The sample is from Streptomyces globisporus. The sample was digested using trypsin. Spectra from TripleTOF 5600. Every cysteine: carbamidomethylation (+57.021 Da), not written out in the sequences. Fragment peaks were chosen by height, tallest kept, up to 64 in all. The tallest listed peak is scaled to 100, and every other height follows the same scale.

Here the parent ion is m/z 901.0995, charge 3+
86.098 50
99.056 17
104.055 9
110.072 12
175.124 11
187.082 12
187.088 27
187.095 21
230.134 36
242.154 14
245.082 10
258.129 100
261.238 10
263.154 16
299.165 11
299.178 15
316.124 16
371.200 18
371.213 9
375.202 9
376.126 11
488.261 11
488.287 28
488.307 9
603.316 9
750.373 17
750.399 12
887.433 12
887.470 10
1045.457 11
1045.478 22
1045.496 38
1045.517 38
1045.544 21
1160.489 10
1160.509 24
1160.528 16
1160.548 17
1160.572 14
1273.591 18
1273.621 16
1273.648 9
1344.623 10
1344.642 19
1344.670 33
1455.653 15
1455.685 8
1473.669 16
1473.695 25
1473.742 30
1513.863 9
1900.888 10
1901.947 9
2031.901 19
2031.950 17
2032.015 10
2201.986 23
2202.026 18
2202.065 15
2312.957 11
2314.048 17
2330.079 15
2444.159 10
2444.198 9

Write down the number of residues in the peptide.
24 residues.

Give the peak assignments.
375.202 [y3], 488.287 [y4], 603.316 [y5], 750.373 [y6], 887.433 [y7], 1045.496 [y9], 1160.528 [y10], 1273.621 [y11], 1344.642 [y12], 1473.695 [y13], 2444.159 [y22], 371.213 [b3], 1455.685 [y13-H2O], 2314.048 [y21-NH3], 86.098 [immonium L/I], 104.055 [immonium M], 110.072 [immonium H]

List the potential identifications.
AWLQGLMDEAIEALDGTHFDLAER
Estimated confidence: 98%
Other candidates: none found

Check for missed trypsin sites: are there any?
Missed cleavages: none.

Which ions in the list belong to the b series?
b3.

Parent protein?
DUF885 domain-containing protein (SGL43_05503, A0ABM9H4B9), residues 317 to 340.